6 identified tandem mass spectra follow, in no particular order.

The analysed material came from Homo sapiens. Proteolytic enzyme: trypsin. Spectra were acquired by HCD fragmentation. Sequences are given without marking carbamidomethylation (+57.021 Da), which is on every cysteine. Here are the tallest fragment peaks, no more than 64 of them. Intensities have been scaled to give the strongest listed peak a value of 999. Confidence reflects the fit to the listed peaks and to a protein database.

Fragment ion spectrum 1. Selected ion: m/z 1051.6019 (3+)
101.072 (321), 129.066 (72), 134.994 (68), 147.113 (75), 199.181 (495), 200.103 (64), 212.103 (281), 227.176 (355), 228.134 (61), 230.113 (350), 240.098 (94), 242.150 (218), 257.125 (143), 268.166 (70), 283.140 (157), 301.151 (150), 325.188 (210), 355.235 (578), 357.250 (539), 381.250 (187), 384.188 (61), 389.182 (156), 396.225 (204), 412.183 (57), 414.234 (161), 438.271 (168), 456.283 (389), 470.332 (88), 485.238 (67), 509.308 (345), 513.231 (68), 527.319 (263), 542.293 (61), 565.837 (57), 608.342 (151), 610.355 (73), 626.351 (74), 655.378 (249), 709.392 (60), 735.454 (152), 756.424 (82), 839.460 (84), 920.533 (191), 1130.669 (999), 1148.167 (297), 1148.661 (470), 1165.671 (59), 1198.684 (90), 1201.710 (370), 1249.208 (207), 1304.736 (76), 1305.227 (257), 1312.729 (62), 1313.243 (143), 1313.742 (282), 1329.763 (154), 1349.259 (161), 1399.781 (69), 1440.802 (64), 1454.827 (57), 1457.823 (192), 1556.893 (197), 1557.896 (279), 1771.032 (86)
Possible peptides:
  IIQTAQTTPVQTVTIVQQAPLGQHQLPIK selected as M+1, probability 0.90
Fragment annotation:
101.072 321 imm. Q
129.066 72 unassigned
134.994 68 unassigned
147.113 75 y1+
199.181 495 a2+
200.103 64 int(AQ)
212.103 281 int(QT-H2O)
227.176 355 b2+
228.134 61 int(VQ)
230.113 350 int(QT)
240.098 94 unassigned
242.150 218 int(IQ)
257.125 143 int(QQ)
268.166 70 int(PLG)
283.140 157 int(QTA-H2O)
301.151 150 int(QTA)
325.188 210 int(PVQ)
355.235 578 b3+
357.250 539 y3+
381.250 187 unassigned
384.188 61 unassigned
389.182 156 unassigned
396.225 204 int(PLGQ)
412.183 57 unassigned
414.234 161 int(IQTA)
438.271 168 b4-H2O+
456.283 389 b4+
470.332 88 y4+
485.238 67 unassigned
509.308 345 b5-H2O+
513.231 68 unassigned
527.319 263 b5+
542.293 61 unassigned
565.837 57 y10++
608.342 151 unassigned
610.355 73 unassigned
626.351 74 int(PVQTVT)
655.378 249 b6+
709.392 60 unassigned
735.454 152 y6+
756.424 82 b7+
839.460 84 b8-H2O+
920.533 191 y8+
1130.669 999 y10+
1148.167 297 y21++
1148.661 470 y21++ 13C
1165.671 59 unassigned
1198.684 90 y22++
1201.710 370 y11+
1249.208 207 y23++
1304.736 76 y24-NH3++
1305.227 257 y24-NH3++ 13C
1312.729 62 y12-NH3+
1313.243 143 y24++
1313.742 282 y24++ 13C
1329.763 154 y12+
1349.259 161 unassigned
1399.781 69 unassigned
1440.802 64 y13-NH3+
1454.827 57 unassigned
1457.823 192 y13+
1556.893 197 y14+
1557.896 279 y14+ 13C
1771.032 86 y16+

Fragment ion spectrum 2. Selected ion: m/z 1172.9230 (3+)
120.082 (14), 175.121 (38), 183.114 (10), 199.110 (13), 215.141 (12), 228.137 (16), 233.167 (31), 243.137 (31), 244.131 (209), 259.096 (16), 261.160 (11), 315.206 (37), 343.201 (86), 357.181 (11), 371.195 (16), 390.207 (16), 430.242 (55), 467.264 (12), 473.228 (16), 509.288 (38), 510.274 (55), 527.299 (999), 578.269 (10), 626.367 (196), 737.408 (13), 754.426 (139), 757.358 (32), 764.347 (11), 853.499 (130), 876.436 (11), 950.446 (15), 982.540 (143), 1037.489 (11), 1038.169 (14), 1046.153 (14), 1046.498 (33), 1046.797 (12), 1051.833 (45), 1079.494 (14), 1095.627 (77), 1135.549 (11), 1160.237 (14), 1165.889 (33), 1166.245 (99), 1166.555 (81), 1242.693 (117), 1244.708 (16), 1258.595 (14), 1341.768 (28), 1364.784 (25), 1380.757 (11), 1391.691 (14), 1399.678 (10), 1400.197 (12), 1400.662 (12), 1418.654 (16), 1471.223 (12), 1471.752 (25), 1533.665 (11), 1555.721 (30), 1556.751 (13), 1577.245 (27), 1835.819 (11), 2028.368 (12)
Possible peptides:
  SGVVPCGTPWGQWYQTLEEVFIEVQVPPGTR, probability 0.90
Fragment annotation:
120.082 14 imm. F
175.121 38 y1+
183.114 10 unassigned
199.110 13 int(TP)
215.141 12 int(TL)
228.137 16 int(VQ)
233.167 31 int(FI-CO)
243.137 31 int(LE)
244.131 209 b3+
259.096 16 int(EE)
261.160 11 int(FI)
315.206 37 a4+
343.201 86 b4+
357.181 11 int(EVQ)
371.195 16 unassigned
390.207 16 int(FIE)
430.242 55 y4+
467.264 12 unassigned
473.228 16 int(TLEE)
509.288 38 y5-H2O+
510.274 55 y5-NH3+
527.299 999 y5+
578.269 10 unassigned
626.367 196 y6+
737.408 13 y7-NH3+
754.426 139 y7+
757.358 32 unassigned
764.347 11 unassigned
853.499 130 y8+
876.436 11 unassigned
950.446 15 unassigned
982.540 143 y9+
1037.489 11 unassigned
1038.169 14 unassigned
1046.153 14 unassigned
1046.498 33 unassigned
1046.797 12 unassigned
1051.833 45 unassigned
1079.494 14 unassigned
1095.627 77 y10+
1135.549 11 unassigned
1160.237 14 unassigned
1165.889 33 unassigned
1166.245 99 unassigned
1166.555 81 unassigned
1242.693 117 y11+
1244.708 16 unassigned
1258.595 14 unassigned
1341.768 28 y12+
1364.784 25 unassigned
1380.757 11 unassigned
1391.691 14 unassigned
1399.678 10 unassigned
1400.197 12 unassigned
1400.662 12 unassigned
1418.654 16 unassigned
1471.223 12 unassigned
1471.752 25 unassigned
1533.665 11 unassigned
1555.721 30 unassigned
1556.751 13 unassigned
1577.245 27 unassigned
1835.819 11 unassigned
2028.368 12 unassigned

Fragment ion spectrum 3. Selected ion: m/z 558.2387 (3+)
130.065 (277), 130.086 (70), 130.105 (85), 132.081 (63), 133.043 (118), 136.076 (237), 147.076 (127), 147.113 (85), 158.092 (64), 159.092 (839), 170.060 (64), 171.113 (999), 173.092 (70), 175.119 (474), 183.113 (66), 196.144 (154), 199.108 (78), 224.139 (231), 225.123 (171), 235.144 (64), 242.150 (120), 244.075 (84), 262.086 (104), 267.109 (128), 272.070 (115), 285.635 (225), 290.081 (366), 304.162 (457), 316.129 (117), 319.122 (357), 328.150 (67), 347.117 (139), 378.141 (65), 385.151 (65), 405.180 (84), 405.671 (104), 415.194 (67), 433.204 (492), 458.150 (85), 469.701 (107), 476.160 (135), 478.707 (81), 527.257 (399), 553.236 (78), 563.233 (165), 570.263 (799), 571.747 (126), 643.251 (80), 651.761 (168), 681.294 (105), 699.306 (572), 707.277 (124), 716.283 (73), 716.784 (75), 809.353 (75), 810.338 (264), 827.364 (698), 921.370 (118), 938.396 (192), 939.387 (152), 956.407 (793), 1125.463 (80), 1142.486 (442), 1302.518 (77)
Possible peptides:
  [+42.0106]-AKECWEQEHEER, probability 0.99
Fragment annotation:
130.065 277 unassigned
130.086 70 unassigned
130.105 85 unassigned
132.081 63 unassigned
133.043 118 imm. C(cam)
136.076 237 unassigned
147.076 127 unassigned
147.113 85 unassigned
158.092 64 y1-NH3+
159.092 839 imm. W
170.060 64 unassigned
171.113 999 unassigned
173.092 70 unassigned
175.119 474 y1+
183.113 66 unassigned
196.144 154 unassigned
199.108 78 unassigned
224.139 231 b2-H2O+
225.123 171 b2-NH3+
235.144 64 unassigned
242.150 120 b2+
244.075 84 unassigned
262.086 104 int(EC-CO)
267.109 128 int(EH)
272.070 115 int(EC-H2O)
285.635 225 y4++
290.081 366 int(EC)
304.162 457 y2+
316.129 117 int(WE)
319.122 357 int(CW-CO)
328.150 67 unassigned
347.117 139 int(CW)
378.141 65 unassigned
385.151 65 unassigned
405.180 84 y6-H2O++
405.671 104 y6-NH3++
415.194 67 y3-H2O+
433.204 492 y3+
458.150 85 int(ECW-H2O)
469.701 107 y7-H2O++
476.160 135 int(ECW)
478.707 81 y7++
527.257 399 unassigned
553.236 78 y4-NH3+
563.233 165 y8-NH3++
570.263 799 y4+
571.747 126 y8++
643.251 80 y9-NH3++
651.761 168 y9++
681.294 105 y5-H2O+
699.306 572 y5+
707.277 124 y10-H2O++
716.283 73 y10++
716.784 75 y10++ 13C
809.353 75 y6-H2O+
810.338 264 y6-NH3+
827.364 698 y6+
921.370 118 unassigned
938.396 192 y7-H2O+
939.387 152 y7-NH3+
956.407 793 y7+
1125.463 80 y8-NH3+
1142.486 442 y8+
1302.518 77 y9+

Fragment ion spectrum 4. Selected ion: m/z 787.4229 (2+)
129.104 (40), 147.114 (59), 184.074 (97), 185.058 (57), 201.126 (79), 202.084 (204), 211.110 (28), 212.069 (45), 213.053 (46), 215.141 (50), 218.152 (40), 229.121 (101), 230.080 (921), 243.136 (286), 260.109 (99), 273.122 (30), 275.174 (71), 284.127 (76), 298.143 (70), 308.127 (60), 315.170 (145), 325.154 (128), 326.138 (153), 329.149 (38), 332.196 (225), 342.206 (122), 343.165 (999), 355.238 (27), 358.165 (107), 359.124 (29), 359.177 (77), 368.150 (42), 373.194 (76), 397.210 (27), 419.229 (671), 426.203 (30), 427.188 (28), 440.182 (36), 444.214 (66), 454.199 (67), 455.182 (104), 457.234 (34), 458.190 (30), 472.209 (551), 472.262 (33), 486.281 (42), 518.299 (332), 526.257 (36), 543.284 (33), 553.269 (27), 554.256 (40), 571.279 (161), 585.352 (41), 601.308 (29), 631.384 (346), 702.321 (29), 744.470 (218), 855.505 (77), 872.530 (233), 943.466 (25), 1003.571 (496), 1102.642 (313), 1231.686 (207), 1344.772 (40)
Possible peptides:
  NDLEVMQILVSGGAK, probability 0.99
Fragment annotation:
129.104 40 y1-H2O+
147.114 59 y1+
184.074 97 unassigned
185.058 57 unassigned
201.126 79 y2-NH3+
202.084 204 a2+
211.110 28 unassigned
212.069 45 b2-H2O+
213.053 46 b2-NH3+
215.141 50 int(LE-CO)
218.152 40 y2+
229.121 101 int(DL)
230.080 921 b2+
243.136 286 int(LE)
260.109 99 int(MQ)
273.122 30 int(SGGA)
275.174 71 y3+
284.127 76 unassigned
298.143 70 unassigned
308.127 60 unassigned
315.170 145 a3+
325.154 128 b3-H2O+
326.138 153 b3-NH3+
329.149 38 unassigned
332.196 225 y4+
342.206 122 int(LEV)
343.165 999 b3+
355.238 27 int(QIL)
358.165 107 int(DLE)
359.124 29 unassigned
359.177 77 int(VMQ)
368.150 42 unassigned
373.194 76 int(MQI)
397.210 27 unassigned
419.229 671 y5+
426.203 30 unassigned
427.188 28 unassigned
440.182 36 unassigned
444.214 66 a4+
454.199 67 b4-H2O+
455.182 104 b4-NH3+
457.234 34 int(DLEV)
458.190 30 unassigned
472.209 551 b4+
472.262 33 int(VMQI)
486.281 42 int(MQIL)
518.299 332 y6+
526.257 36 unassigned
543.284 33 a5+
553.269 27 b5-H2O+
554.256 40 b5-NH3+
571.279 161 b5+
585.352 41 unassigned
601.308 29 unassigned
631.384 346 y7+
702.321 29 b6+
744.470 218 y8+
855.505 77 y9-NH3+
872.530 233 y9+
943.466 25 b8+
1003.571 496 y10+
1102.642 313 y11+
1231.686 207 y12+
1344.772 40 y13+

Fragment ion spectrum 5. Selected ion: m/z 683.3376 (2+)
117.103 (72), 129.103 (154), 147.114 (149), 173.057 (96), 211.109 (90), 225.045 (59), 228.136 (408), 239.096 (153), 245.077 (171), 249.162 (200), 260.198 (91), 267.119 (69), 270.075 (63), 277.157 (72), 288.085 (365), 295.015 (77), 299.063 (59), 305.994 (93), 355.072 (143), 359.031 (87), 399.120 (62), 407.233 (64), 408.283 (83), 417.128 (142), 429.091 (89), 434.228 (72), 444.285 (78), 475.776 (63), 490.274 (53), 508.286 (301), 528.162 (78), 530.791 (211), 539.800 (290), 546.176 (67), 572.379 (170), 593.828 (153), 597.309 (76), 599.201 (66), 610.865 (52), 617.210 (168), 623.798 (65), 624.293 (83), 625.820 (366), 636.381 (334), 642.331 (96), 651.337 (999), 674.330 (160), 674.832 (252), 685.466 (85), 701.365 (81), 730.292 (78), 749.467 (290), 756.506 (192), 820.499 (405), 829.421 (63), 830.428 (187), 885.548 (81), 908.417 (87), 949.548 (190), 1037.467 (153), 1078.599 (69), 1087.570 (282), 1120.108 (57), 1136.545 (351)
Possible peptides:
  DGDEEALKTM[+15.9949]IK, probability 0.99
Fragment annotation:
117.103 72 unassigned
129.103 154 y1-H2O+
147.114 149 y1+
173.057 96 b2+
211.109 90 unassigned
225.045 59 unassigned
228.136 408 unassigned
239.096 153 unassigned
245.077 171 int(DE)
249.162 200 unassigned
260.198 91 y2+
267.119 69 unassigned
270.075 63 b3-H2O+
277.157 72 unassigned
288.085 365 b3+
295.015 77 unassigned
299.063 59 unassigned
305.994 93 unassigned
355.072 143 unassigned
359.031 87 unassigned
399.120 62 b4-H2O+
407.233 64 y3+
408.283 83 unassigned
417.128 142 b4+
429.091 89 unassigned
434.228 72 unassigned
444.285 78 y4-CH4SO+
475.776 63 unassigned
490.274 53 y4-H2O+
508.286 301 y4+
528.162 78 b5-H2O+
530.791 211 y9-H2O++
539.800 290 y9++
546.176 67 b5+
572.379 170 y5-CH4SO+
593.828 153 unassigned
597.309 76 y10++
599.201 66 b6-H2O+
610.865 52 unassigned
617.210 168 b6+
623.798 65 unassigned
624.293 83 unassigned
625.820 366 y11++
636.381 334 y5+
642.331 96 unassigned
651.337 999 parent-CH4SO++
674.330 160 parent-H2O++
674.832 252 parent-NH3++
685.466 85 y6-CH4SO+
701.365 81 unassigned
730.292 78 b7+
749.467 290 y6+
756.506 192 y7-CH4SO+
820.499 405 y7+
829.421 63 unassigned
830.428 187 unassigned
885.548 81 y8-CH4SO+
908.417 87 unassigned
949.548 190 y8+
1037.467 153 unassigned
1078.599 69 y9+
1087.570 282 unassigned
1120.108 57 unassigned
1136.545 351 unassigned

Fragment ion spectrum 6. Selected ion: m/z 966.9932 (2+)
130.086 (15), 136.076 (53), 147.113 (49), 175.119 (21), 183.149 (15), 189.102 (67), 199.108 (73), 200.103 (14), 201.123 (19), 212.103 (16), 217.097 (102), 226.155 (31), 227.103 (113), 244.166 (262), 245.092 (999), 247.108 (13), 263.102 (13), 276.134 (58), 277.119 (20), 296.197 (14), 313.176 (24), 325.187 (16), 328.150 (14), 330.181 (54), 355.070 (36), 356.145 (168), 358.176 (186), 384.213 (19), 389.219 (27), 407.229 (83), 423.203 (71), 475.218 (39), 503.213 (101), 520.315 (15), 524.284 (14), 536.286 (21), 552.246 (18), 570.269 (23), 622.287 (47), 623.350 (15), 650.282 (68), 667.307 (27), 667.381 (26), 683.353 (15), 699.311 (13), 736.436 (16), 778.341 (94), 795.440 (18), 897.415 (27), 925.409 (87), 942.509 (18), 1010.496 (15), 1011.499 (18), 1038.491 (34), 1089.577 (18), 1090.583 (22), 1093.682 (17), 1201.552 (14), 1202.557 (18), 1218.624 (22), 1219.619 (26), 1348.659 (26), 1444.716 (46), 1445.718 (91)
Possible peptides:
  [+42.0106]-YGLIPEEFFQFLYPK, probability 0.99
Fragment annotation:
130.086 15 y1-NH3+
136.076 53 imm. Y
147.113 49 y1+
175.119 21 unassigned
183.149 15 unassigned
189.102 67 unassigned
199.108 73 int(PE-CO)
200.103 14 unassigned
201.123 19 unassigned
212.103 16 unassigned
217.097 102 unassigned
226.155 31 y2-H2O+
227.103 113 int(PE)
244.166 262 y2+
245.092 999 b2-H2O+
247.108 13 unassigned
263.102 13 b2+
276.134 58 int(FQ)
277.119 20 int(EF)
296.197 14 unassigned
313.176 24 unassigned
325.187 16 unassigned
328.150 14 unassigned
330.181 54 unassigned
355.070 36 unassigned
356.145 168 int(PEE)
358.176 186 b3-H2O+
384.213 19 unassigned
389.219 27 y3-H2O+
407.229 83 y3+
423.203 71 int(FFQ)
475.218 39 unassigned
503.213 101 int(PEEF)
520.315 15 y4+
524.284 14 unassigned
536.286 21 int(FQFL)
552.246 18 int(EFFQ)
570.269 23 int(FFQF)
622.287 47 unassigned
623.350 15 unassigned
650.282 68 int(PEEFF)
667.307 27 unassigned
667.381 26 y5+
683.353 15 unassigned
699.311 13 unassigned
736.436 16 unassigned
778.341 94 int(PEEFFQ)
795.440 18 y6+
897.415 27 unassigned
925.409 87 unassigned
942.509 18 y7+
1010.496 15 unassigned
1011.499 18 unassigned
1038.491 34 unassigned
1089.577 18 y8+
1090.583 22 y8+ 13C
1093.682 17 unassigned
1201.552 14 unassigned
1202.557 18 unassigned
1218.624 22 y9+
1219.619 26 y9+ 13C
1348.659 26 unassigned
1444.716 46 y11+
1445.718 91 unassigned